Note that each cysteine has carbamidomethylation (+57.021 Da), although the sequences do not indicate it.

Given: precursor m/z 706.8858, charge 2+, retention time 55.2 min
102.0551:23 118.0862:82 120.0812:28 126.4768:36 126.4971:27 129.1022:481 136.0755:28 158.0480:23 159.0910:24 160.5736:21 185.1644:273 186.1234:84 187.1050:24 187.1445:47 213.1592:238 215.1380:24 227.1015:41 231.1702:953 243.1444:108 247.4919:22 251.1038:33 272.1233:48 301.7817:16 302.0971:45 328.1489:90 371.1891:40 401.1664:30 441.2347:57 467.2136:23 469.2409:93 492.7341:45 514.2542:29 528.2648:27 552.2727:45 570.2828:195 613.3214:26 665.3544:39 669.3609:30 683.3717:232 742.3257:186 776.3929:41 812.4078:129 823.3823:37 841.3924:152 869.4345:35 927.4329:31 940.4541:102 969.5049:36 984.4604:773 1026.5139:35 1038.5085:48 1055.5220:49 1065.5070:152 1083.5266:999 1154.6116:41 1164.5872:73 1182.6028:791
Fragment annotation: 102.06 is imm. E | 118.09 is y1 | 186.12 is int GK | 187.14 is int TL-CO | 213.16 is y2-H2O | 215.14 is int TL | 227.10 is int PE | 231.17 is y2 | 243.14 is b3 | 272.12 is int GDV | 302.10 is int EGD | 328.15 is int PET | 371.19 is int GDVV | 401.17 is int EGDV | 441.23 is int PETL | 469.24 is b5 | 492.73 is b10++ | 552.27 is b6-H2O | 570.28 is b6 | 665.35 is b7-H2O | 669.36 is y13-H2O++ | 683.37 is b7 | 812.41 is b8 | 869.43 is b9 | 984.46 is b10 | 1065.51 is b11-H2O | 1083.53 is b11 | 1164.59 is b12-H2O | 1182.60 is b12
Rank 1: GGKPETLEGDVVLV [very high]
Formula: C62H105N15O22
Monoisotopic mass: 1411.7559 Da
Matched intensity: 74%
Bonds covered: 10 of 13
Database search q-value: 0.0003
Observed mass: 1411.757 Da
Residues whose order the peaks leave open: G1-K3, P4-E5

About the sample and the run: Source organism: Sordaria macrospora. Recorded for this sample: strain: R19027 (wild type); genotype: wild type; genome: PRJNA391581; material: mycelium; time: 7 days; medium: BMM liquid medium; method: trypsin digestion, pH 8. Digestion protease: trypsin.